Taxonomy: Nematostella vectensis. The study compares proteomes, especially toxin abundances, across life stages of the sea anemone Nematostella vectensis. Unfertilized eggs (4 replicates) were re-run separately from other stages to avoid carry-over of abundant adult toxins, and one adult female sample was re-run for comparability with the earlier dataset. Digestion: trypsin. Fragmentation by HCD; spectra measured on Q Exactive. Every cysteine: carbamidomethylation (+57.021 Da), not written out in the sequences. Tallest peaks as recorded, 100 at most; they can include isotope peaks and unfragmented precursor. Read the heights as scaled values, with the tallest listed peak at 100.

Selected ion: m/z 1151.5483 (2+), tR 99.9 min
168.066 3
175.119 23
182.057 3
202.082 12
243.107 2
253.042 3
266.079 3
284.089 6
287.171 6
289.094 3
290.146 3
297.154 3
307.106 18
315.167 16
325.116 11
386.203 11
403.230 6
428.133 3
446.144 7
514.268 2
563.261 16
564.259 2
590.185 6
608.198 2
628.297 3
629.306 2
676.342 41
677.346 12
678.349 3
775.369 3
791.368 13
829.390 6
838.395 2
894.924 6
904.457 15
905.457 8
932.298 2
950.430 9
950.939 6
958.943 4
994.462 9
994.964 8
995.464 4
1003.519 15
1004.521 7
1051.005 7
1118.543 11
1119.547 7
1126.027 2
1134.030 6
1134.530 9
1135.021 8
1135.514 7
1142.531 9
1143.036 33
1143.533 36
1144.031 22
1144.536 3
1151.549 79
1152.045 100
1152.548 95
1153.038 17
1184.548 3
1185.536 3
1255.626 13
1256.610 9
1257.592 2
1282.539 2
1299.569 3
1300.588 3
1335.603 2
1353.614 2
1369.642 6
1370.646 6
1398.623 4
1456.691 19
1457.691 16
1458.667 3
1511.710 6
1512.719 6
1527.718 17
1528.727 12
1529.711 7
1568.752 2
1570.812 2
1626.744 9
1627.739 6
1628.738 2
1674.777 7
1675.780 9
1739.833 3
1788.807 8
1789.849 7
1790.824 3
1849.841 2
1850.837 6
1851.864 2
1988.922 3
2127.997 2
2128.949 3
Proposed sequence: NSLAQNFASNHDVLDLCIDR
Estimated confidence: 0.99
Elemental formula: C96H152N30O34S
Error: +0.5 ppm
Intensity explained: 82%
Bonds covered: 18 of 19
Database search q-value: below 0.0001
Protein match: Bleomycin hydrolase (NEMVEDRAFT_v1g86594, A7RM23)
Location: 28-47
Species: Nematostella vectensis
Fragment assignments:
ion	m/z
precursor++ 13C	1152.045
precursor++ 13C2	1152.548
precursor++	1151.549
y5+	676.342
precursor-NH3++ 13C	1143.533
precursor-NH3++	1143.036
y1+	175.119
precursor-NH3++ 13C2	1144.031
y12+	1456.691
y13+	1527.718
b3+	315.167
y12+ 13C	1457.691
y4+	563.261
y8+	1003.519
y7+	904.457
y10+	1255.626
y6+	791.368
b2+	202.082
y13+ 13C	1528.727
y5+ 13C	677.346
y9+	1118.543
b4+	386.203
b17++	950.430
precursor-H2O++	1142.531
y17++	994.462
b15+	1626.744
y14+ 13C	1675.780
y15+	1788.807
y17++ 13C	994.964
y7+ 13C	905.457
y14+	1674.777
y18++	1051.005
y9+ 13C	1119.547
y8+ 13C	1004.521
b15+ 13C	1627.739
y3+	403.230
y11+	1369.642
y15++	894.924
b8-NH3+	829.390
a13+	1370.646
b17++ 13C	950.939
b14+ 13C	1512.719
a3+	287.171
b14+	1511.710
b13+	1398.623
y16++	958.943
y17++ 13C2	995.464
b6+	628.297
b12+	1299.569
b3-H2O+	297.154
y2+	290.146
b11+	1184.548
b16+	1739.833
b7+	775.369
precursor-NH3++ 13C3	1144.536
y5+ 13C2	678.349
b15+ 13C2	1628.738
b12-NH3+	1282.539
y4+ 13C	564.259
int QN	243.107
b5+	514.268
b19+	2127.997
b6+ 13C	629.306